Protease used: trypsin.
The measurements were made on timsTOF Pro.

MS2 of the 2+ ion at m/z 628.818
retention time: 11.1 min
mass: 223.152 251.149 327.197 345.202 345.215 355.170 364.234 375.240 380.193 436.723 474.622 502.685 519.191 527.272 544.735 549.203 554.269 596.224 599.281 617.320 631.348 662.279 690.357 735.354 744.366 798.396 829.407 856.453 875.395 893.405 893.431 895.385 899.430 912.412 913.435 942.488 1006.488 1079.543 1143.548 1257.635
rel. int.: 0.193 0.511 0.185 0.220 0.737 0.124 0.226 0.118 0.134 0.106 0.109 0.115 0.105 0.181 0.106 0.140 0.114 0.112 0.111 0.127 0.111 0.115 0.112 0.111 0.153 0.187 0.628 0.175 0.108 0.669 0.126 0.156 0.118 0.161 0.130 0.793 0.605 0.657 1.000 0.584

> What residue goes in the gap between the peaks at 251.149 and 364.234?
Difference 113.085, in line with leucine or isoleucine (L/I) (residue mass 113.084).

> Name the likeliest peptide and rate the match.
IHIEM[+15.9949]NASPTK [99%]

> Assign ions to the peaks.
223.15 a2
251.15 b2
327.20 y3-H2O
345.22 y3
364.23 b3
380.19 int. HIE
617.32 y6
690.36 b6-CH4SO
829.41 y8-CH4SO
875.40 y8-H2O
893.41 y8
895.39 b8-NH3
912.41 b8
942.49 y9-CH4SO
1006.49 y9
1079.54 y10-CH4SO
1143.55 y10

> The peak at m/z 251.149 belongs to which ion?
That peak, m/z 251.149, is b2: the first 2 residues (IH), charge 1+.

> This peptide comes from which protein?
Vitellogenin 3, phosvitinless isoform X1 (vtg3, A0A1S3T3I9, Salmo salar), residues 1021 to 1031 (shared; other genes: 1).

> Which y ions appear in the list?
y3, y6, y8, y9 and y10.

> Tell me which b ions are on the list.
b2, b3 and b8.